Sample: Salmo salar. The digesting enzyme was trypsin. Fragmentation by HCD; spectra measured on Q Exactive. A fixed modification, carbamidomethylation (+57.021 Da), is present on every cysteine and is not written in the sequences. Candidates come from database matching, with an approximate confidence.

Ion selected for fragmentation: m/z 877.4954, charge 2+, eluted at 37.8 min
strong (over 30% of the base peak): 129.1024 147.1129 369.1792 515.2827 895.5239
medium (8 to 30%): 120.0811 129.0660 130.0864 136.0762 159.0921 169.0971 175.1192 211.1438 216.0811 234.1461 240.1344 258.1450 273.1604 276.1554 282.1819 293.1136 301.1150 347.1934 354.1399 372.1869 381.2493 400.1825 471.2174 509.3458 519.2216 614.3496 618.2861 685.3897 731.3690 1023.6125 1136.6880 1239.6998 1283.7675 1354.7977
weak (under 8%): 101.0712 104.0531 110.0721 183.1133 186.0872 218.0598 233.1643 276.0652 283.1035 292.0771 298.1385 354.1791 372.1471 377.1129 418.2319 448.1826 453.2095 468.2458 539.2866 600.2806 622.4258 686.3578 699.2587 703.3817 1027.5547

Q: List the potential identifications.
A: GAGDVAFIKPLAVPAAEK
Assignment confidence: 0.99

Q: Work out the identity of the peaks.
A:
- 101.0712: a2
- 120.0811: Imm-F
- 129.0660: b2
- 129.1024: y1-H2O
- 130.0864: y1-NH3
- 147.1129: y1
- 169.0971: internal PA
- 186.0872: b3
- 211.1438: internal PL
- 240.1344: internal PAA
- 258.1450: y2-H2O
- 276.1554: y2
- 282.1819: internal PLA
- 283.1035: b4-H2O
- 301.1150: b4
- 347.1934: y3
- 369.1792: internal PAAE
- 372.1869: a5
- 381.2493: internal PLAV
- 400.1825: b5
- 418.2319: y4
- 453.2095: b6-H2O
- 471.2174: b6
- 515.2827: y5
- 600.2806: b7-H2O
- 614.3496: y6
- 618.2861: b7
- 685.3897: y7
- 703.3817: a8
- 731.3690: b8
- 895.5239: y9
- 1023.6125: y10
- 1136.6880: y11
- 1239.6998: b13
- 1283.7675: y12
- 1354.7977: y13

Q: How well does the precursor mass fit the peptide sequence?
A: With a calculated m/z of 877.4960, the error comes to -0.7 ppm.

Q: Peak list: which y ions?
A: y1, y2, y3, y4, y5, y6, y7, y9, y10, y11, y12 and y13.

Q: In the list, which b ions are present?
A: b2, b3, b4, b5, b6, b7, b8 and b13.